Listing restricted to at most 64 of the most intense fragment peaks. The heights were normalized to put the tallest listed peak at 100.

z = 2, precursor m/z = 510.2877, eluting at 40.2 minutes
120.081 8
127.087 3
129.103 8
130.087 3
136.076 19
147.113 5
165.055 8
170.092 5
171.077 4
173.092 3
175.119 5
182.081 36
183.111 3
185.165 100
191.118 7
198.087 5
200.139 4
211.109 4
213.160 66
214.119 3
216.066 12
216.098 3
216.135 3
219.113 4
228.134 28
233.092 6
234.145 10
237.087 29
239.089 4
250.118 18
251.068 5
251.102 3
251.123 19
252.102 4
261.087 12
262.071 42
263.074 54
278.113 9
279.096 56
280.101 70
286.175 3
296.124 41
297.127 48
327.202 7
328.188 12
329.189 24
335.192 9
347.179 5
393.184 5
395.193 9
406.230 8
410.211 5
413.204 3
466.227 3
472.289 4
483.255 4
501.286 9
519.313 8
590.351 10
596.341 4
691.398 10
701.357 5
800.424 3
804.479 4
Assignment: QSLTALATSK
Confidence: fairly high
Modified residues: none | Chemical formula: C43H78N12O16 | Monoisotopic mass: 1018.5659 Da | Precursor mass error: -4.9 ppm | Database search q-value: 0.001 | From protein: Zn-dependent peptidase (GCM10007049_28900, A0A918UUJ1) | Species: Echinicola pacifica
Annotated peaks:
  147.11 y1+
  234.15 y2+
  335.19 y3+
  406.23 y4+
  519.31 y5+
  590.35 y6+
  691.40 y7+
  804.48 y8+
  216.10 b2+
  129.10 y1-H2O+
  130.09 y1-NH3+
  216.14 y2-H2O+
  198.09 b2-H2O+
  413.20 b4-NH3+
  483.26 b5-H2O+
  596.34 b6-H2O+
  501.29 parent-H2O++

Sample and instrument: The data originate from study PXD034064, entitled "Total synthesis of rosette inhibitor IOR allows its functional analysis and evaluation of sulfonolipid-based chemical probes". The digest was prepared with trypsin.